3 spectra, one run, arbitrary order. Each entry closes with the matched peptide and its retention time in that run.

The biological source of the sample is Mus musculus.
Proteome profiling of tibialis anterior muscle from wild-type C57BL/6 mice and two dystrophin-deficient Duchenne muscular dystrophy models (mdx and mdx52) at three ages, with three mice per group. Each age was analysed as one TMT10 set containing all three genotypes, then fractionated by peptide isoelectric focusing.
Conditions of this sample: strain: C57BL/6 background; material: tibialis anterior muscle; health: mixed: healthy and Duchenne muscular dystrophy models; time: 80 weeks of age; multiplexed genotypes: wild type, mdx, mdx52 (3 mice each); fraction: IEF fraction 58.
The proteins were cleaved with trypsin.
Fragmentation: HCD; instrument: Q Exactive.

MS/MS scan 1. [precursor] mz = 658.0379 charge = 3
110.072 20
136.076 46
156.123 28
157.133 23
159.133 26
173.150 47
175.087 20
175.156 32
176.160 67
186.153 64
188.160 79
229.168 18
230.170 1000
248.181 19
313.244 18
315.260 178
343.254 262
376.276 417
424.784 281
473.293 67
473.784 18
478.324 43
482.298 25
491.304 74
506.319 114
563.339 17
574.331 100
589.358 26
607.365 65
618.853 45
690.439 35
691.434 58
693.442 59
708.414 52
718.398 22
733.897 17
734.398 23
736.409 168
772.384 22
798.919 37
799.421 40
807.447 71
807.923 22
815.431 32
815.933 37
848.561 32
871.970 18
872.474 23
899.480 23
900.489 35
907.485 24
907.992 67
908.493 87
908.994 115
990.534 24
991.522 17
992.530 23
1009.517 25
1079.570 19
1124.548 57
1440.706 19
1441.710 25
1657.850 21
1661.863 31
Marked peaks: 136.076 -> imm. Y, 230.170 -> cleaved tag, 315.260 -> a1, 343.254 -> b1, 376.276 -> y1, 424.784 -> y3 2+, 473.293 -> y2-H2O, 473.784 -> y4-NH3 2+, 478.324 -> a2, 482.298 -> y4 2+, 491.304 -> y2, 506.319 -> b2, 574.331 -> y5-H2O 2+, 589.358 -> b3-H2O, 607.365 -> b3, 618.853 -> y6 2+, 708.414 -> a4, 718.398 -> b4-H2O, 733.897 -> y8 2+, 734.398 -> y8 2+ iso1, 736.409 -> b4, 798.919 -> b9 2+, 799.421 -> b9 2+ iso1, 807.447 -> b5, 815.431 -> y9 2+, 815.933 -> y9 2+ iso1, 848.561 -> y3, 1009.517 -> b6, 1124.548 -> b7
ID: (tmt)-LYTEAW(ox)DK(tmt)DK(tmt) - fairly high
Eluted at 37.2 min

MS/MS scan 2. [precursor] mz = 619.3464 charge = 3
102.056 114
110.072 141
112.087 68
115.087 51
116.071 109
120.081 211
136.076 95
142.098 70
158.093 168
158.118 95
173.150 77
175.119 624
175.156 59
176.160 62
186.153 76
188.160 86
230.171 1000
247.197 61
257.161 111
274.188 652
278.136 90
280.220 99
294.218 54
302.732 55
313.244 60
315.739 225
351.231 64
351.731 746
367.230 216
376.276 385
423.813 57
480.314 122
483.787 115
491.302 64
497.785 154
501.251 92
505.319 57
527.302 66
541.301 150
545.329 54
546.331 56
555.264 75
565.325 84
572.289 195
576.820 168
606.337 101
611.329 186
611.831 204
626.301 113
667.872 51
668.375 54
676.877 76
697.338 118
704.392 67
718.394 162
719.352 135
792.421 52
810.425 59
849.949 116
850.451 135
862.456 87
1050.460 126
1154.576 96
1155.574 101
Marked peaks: 102.056 -> imm. E, 112.087 -> imm. R-NH3, 136.076 -> imm. Y, 158.093 -> y1-NH3, 175.119 -> y1, 230.171 -> cleaved tag, 257.161 -> y2-NH3, 274.188 -> y2, 294.218 -> b1 2+, 351.731 -> b2 2+, 497.785 -> b4 2+, 541.301 -> b5 2+, 576.820 -> b6 2+, 611.329 -> b7-H2O 2+, 611.831 -> b7-H2O 2+ iso1, 626.301 -> y11-H2O 2+, 667.872 -> b8-H2O 2+, 668.375 -> b8-H2O 2+ iso1, 676.877 -> b8 2+, 704.392 -> y6, 718.394 -> b9-H2O 2+, 862.456 -> y8, 1154.576 -> y10, 1155.574 -> y10 iso1
ID: (tmt)-K(tmt)DYESASLTEVR - high
Eluted at 31.0 min

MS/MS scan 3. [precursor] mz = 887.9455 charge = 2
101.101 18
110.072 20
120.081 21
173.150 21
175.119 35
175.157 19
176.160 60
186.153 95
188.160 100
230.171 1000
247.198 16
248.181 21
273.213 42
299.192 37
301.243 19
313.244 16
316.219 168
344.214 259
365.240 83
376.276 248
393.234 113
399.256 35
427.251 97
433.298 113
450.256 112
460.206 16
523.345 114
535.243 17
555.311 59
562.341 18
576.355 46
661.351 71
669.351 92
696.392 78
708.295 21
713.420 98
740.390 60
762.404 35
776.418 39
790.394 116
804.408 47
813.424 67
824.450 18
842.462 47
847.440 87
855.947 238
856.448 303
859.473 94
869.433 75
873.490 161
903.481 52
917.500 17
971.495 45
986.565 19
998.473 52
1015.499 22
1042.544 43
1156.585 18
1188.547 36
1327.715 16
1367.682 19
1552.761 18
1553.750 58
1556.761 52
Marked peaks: 120.081 -> imm. F, 230.171 -> cleaved tag, 316.219 -> a1, 344.214 -> b1, 376.276 -> y1, 427.251 -> b2-CH4SO, 523.345 -> y2, 555.311 -> b3-CH4SO, 669.351 -> b4-CH4SO, 696.392 -> y3-NH3, 713.420 -> y3, 740.390 -> b5-CH4SO, 824.450 -> y4-H2O, 842.462 -> y4, 855.947 -> precursor-CH4SO 2+, 856.448 -> precursor-CH4SO 2+ iso1, 869.433 -> b6-CH4SO, 998.473 -> b7-CH4SO, 1042.544 -> y6, 1156.585 -> y7, 1188.547 -> b8-CH4SO, 1367.682 -> y9-CH4SO
ID: (tmt)-NM(ox)QNAEEW(kyn)FK(tmt) - fairly high
Eluted at 41.0 min